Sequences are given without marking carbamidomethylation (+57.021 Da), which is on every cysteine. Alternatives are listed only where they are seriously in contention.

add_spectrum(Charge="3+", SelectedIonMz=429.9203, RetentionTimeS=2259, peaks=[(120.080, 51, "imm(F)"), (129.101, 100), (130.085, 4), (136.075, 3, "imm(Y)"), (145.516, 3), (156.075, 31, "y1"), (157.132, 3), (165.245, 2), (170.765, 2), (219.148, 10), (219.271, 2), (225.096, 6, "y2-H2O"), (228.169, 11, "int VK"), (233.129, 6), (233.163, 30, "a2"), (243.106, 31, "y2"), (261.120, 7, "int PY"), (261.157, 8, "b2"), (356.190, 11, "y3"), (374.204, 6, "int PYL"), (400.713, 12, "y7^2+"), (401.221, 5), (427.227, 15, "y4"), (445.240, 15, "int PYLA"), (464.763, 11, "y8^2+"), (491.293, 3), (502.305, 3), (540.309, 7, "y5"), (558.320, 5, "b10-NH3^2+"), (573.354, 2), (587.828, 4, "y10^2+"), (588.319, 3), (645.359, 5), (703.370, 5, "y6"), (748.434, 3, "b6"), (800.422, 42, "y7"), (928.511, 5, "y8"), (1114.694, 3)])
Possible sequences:
* LFVKPYLAISH 99%
Formula: C64H98N14O14 | Monoisotopic mass: 1286.7387 Da | Matched intensity: 67%

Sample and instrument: The proteins had been digested by trypsin. Setup: Orbitrap Exploris 480, HCD.